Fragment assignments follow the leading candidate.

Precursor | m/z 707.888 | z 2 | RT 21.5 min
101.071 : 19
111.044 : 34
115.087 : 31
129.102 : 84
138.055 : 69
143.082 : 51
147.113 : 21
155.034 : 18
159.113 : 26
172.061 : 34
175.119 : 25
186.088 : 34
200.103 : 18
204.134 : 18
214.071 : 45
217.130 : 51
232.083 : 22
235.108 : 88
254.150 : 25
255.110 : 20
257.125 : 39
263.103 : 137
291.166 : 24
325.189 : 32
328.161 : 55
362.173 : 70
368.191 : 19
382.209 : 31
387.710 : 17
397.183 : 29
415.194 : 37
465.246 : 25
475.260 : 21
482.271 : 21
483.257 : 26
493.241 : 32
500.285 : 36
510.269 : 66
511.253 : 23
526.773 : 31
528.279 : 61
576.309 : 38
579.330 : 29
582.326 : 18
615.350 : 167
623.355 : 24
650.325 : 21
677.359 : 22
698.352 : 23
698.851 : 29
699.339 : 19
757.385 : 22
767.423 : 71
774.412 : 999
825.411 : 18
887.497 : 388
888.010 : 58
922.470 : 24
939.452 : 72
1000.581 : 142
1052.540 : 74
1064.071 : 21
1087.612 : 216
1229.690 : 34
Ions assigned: 175.119 y1, 475.260 y5, 576.309 y6, 677.359 y7, 774.412 y8, 387.710 y8^2, 887.497 y9, 1000.581 y10, 1087.612 y11, 143.082 b2, 200.103 b3, 328.161 b4, 415.194 b5, 528.279 b6, 757.385 y8-17, 397.183 b5-18, 510.269 b6-18, 511.253 b6-17, 623.355 b7-18, 115.087 a2, 500.285 a6, 186.088 internal GQ, 257.125 internal AGQ, 101.071 Imm-Q
Peptide candidates:
1. AAGQSIIPTTTGAAR (prob. 99%)
Calculated monoisotopic mass: 1413.7576 Da
Intensity explained: 59%
Source protein: Glyceraldehyde-3-phosphate dehydrogenase, type I (Celly_0589, F0RAN1)
Position in protein: 201-215
Organism: Cellulophaga lytica
Neutral mass: 1413.761 Da
Order taken from the database: T11-A14
Likely also present: DFVLNQDKYSGK [z=2] - 147.113 y1, 204.134 y2, 263.103 b2, 291.166 y3, 362.173 b3, 582.326 y5, 825.411 y7, 939.452 y8, 1052.540 y9

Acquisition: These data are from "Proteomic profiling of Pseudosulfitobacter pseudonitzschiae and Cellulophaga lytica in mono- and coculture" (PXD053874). The study covers Cellulophaga lytica and Pseudosulfitobacter pseudonitzschiae. Sample details: material: cells from agar colonies; medium: RMAR agar (1.2% agar). Enzyme: trypsin. Fragmentation by HCD; spectra measured on Orbitrap Exploris 480.